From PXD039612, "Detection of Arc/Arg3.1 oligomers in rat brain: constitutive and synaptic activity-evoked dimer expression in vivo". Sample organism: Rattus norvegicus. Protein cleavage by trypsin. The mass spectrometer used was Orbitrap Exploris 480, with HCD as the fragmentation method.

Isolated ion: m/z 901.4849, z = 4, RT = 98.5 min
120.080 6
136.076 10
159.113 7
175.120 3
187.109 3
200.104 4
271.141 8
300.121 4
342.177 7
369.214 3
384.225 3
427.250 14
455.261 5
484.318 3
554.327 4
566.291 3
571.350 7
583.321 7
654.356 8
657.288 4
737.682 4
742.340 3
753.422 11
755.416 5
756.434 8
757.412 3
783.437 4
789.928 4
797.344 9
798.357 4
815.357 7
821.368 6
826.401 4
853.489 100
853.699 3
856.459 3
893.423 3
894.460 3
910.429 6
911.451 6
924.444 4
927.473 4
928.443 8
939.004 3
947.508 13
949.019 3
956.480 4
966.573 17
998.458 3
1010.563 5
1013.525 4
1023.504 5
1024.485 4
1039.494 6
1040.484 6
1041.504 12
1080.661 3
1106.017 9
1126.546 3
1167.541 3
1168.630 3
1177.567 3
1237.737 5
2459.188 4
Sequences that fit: {"AQAALQAVSAVQSGNLSLPGATSNEGTLLPGQSPVLR": 0.90}
Formula: C154H260N46O53
Theoretical neutral mass: 3601.9064 Da
Error: +1.1 ppm
Explained intensity: 57%
Bond coverage: 16 of 36
Neutral mass: 3601.910 Da
Labelled peaks: int VS-CO 159.113 | y1 175.120 | int VS 187.109 | b2 200.104 | b3 271.141 | b4 342.177 | int QAAL 384.225 | y8^2 427.250 | b5 455.261 | y4 484.318 | y5-NH3 554.327 | b6-NH3 566.291 | y5 571.350 | b6 583.321 | b7 654.356 | b8 753.422 | y7 756.434 | y8 853.489 | b10-NH3 894.460 | y19-NH3^2 939.004 | y19^2 947.508 | y9 966.573 | b11 1010.563 | y12 1237.737